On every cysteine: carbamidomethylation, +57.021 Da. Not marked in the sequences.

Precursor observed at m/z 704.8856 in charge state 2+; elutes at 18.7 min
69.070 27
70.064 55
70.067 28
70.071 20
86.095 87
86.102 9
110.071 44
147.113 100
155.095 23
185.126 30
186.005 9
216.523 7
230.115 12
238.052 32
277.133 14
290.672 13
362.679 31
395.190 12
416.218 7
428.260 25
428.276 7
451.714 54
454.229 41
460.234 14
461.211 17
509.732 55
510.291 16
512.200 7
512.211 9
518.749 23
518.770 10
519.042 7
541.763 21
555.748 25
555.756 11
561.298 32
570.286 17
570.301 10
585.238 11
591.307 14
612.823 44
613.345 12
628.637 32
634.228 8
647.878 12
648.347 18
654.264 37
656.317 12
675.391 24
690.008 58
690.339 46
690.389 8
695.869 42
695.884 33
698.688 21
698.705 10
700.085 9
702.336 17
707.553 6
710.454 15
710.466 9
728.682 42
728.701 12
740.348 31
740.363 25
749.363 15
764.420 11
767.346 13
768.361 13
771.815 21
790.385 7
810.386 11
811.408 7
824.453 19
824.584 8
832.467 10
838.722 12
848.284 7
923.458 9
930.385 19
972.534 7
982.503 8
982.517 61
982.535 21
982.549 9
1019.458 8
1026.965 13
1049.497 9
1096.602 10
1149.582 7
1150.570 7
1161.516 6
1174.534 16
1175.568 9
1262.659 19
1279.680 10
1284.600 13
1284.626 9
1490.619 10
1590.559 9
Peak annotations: 147.11: y1, 86.10: immonium L/I, 982.52: y9, 612.82: y11++, 695.88: prec-H2O++, 185.13: b2, 824.45: y7, 1262.66: b12, 648.35: y12++, 1019.46: b10-NH3, 1149.58: b11
Top hit: IAELSATAQEIIK, carrying a sodium ion in place of a proton (+21.982 Da) at an undetermined site
Certainty: strong
Organism: Homo sapiens

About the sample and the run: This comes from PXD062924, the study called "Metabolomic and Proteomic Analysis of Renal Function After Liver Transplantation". Sampled organism(s): Homo sapiens. The protease used was trypsin. Which fragmentation method? CID.